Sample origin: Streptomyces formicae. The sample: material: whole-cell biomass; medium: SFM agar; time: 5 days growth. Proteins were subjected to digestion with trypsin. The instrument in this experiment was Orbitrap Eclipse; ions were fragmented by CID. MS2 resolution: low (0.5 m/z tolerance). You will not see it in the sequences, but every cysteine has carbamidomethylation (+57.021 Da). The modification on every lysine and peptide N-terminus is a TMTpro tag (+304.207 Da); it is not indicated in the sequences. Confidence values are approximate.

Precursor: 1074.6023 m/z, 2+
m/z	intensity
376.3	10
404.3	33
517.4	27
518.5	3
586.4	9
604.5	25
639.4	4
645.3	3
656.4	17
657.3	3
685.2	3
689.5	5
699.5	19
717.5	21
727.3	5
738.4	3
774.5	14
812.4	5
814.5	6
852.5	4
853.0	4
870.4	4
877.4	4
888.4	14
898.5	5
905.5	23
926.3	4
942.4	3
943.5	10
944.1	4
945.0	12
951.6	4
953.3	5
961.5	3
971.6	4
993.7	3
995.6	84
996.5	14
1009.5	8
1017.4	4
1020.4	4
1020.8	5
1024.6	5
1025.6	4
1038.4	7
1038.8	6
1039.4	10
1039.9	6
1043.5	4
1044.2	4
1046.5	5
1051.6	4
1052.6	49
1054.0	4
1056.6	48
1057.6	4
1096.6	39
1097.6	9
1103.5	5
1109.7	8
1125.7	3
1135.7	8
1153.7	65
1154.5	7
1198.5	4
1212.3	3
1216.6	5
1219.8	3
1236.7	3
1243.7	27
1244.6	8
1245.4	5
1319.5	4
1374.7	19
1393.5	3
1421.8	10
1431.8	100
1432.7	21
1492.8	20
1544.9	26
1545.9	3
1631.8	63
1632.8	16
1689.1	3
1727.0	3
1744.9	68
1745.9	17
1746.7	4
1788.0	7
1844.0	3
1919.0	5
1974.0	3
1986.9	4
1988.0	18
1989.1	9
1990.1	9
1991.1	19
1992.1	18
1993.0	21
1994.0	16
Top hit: VISIGMFTPGNAPVVWR
Probability correct: 99%
Modified residues: only the fixed ones
Molecular formula: C94[13C]7H159N23[15N]2O24S
Theoretical neutral mass: 2147.1886 Da
Bond coverage: 13 of 16
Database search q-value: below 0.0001
Stretches of unproven order: G10-N11, P13-V15
Fragment annotation: a1+ (376.3), b1+ (404.3), b2+ (517.4), b2+ M+1 (518.5), b3-H2O+ (586.4), b3+ (604.5), y5-NH3+ (639.4), y5+ (656.4), y5+ M+1 (657.3), a4+ (689.5), b4-H2O+ (699.5), b4+ (717.5), y6+ (727.3), b5+ (774.5), y8+ (898.5), b6+ (905.5), y9+ (995.6), y9+ M+1 (996.5), a7+ (1024.6), b7+ (1052.6), y10+ (1096.6), y10+ M+1 (1097.6), a8+ (1125.7), b8-H2O+ (1135.7), b8+ (1153.7), b8+ M+1 (1154.5), y11+ (1243.7), y11+ M+1 (1244.6), y12+ (1374.7), b11+ (1421.8), y13+ (1431.8), y13+ M+1 (1432.7), b12+ (1492.8), y14+ (1544.9), y14+ M+1 (1545.9), y15+ (1631.8), y15+ M+1 (1632.8), y16-H2O+ (1727.0), y16+ (1744.9), y16+ M+1 (1745.9), b15+ (1788.0), b16+ (1974.0)